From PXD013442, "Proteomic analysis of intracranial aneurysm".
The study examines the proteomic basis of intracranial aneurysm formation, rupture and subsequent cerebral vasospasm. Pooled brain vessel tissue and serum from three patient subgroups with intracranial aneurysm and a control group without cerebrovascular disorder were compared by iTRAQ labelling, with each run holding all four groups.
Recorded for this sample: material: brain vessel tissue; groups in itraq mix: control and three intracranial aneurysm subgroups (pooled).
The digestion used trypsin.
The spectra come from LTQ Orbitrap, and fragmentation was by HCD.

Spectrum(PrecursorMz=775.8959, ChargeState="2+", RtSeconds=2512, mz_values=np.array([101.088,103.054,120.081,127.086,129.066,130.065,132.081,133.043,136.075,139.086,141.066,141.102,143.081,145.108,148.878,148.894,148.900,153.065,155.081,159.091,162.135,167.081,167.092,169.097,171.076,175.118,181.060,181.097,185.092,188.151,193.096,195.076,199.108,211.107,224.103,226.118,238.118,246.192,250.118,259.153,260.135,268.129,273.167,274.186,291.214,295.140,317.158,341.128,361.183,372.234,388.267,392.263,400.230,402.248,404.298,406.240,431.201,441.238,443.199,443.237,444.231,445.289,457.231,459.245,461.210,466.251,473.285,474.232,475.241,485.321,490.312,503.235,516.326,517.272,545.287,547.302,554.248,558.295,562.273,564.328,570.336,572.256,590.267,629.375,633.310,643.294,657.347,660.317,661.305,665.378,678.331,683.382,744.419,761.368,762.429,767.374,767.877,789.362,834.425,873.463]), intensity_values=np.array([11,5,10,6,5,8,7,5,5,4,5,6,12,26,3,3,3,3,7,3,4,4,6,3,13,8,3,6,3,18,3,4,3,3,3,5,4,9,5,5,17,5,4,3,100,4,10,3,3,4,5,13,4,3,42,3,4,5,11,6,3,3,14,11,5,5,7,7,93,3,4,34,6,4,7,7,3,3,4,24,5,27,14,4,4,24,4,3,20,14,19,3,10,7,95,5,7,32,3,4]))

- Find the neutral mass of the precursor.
  Result 1549.777 Da; calc: (m/z − 1.00728) × 2.

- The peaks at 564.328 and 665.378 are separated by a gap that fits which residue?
  Between the peaks lies a gap of 101.050, matching threonine (T), for which the residue mass is 101.048.

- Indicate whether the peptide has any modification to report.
  Yes, the peptide is modified: an iTRAQ 4-plex tag on the N-terminus, carbamidomethylation on C9 and an iTRAQ 4-plex tag on K11.

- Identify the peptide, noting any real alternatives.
  [iTRAQ4plex]-DGWSAQPTC[Carbamidomethyl]IK[iTRAQ4plex] 0.99

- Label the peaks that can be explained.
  [(133.04, "immonium C(cam)"), (145.11, "tag ion"), (159.09, "immonium W"), (181.10, "int(PT-H2O)"), (199.11, "int(PT)"), (226.12, "int(QP)"), (260.14, "b1"), (274.19, "y1-NH3"), (291.21, "y1"), (317.16, "b2"), (404.30, "y2"), (475.24, "a3"), (503.24, "b3"), (547.30, "y3-NH3"), (562.27, "a4"), (564.33, "y3"), (572.26, "b4-H2O"), (590.27, "b4"), (633.31, "a5"), (643.29, "b5-H2O"), (661.31, "b5"), (665.38, "y4"), (744.42, "y5-H2O"), (761.37, "a6"), (762.43, "y5"), (789.36, "b6"), (873.46, "y6-NH3")]

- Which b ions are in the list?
  b1, b2, b3, b4, b5 and b6.